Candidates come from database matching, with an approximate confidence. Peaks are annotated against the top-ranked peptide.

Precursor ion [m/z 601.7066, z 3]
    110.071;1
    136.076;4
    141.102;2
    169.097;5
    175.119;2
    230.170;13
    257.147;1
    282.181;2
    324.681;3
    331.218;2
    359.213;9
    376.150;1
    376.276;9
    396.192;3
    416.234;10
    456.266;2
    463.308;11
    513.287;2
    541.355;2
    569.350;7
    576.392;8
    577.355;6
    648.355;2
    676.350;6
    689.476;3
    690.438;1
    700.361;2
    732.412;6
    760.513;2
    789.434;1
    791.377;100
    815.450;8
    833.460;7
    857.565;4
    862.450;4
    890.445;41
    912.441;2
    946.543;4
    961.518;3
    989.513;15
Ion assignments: {"376.28": "y1", "463.31": "y2", "576.39": "y3", "689.48": "y4", "760.51": "y5", "857.57": "y6", "359.21": "b1", "456.27": "b2", "569.35": "b3", "732.41": "b4", "833.46": "b5", "946.54": "b6", "815.45": "b5-18", "331.22": "a1", "541.36": "a3", "282.18": "internal-LPA", "136.08": "Y immonium", "230.17": "intact tag"}
Best candidate: (+229.16)-EPIYTLPAIISK(+229.16) [0.99]
Mass error: +1.1 ppm
Intensity explained: 33%
Cleavages seen: 11 of 11

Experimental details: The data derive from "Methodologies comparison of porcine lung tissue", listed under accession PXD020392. The origin of the sample is Sus scrofa domesticus. Digestion: trypsin. The spectra come from Orbitrap Fusion Lumos, and fragmentation was by HCD.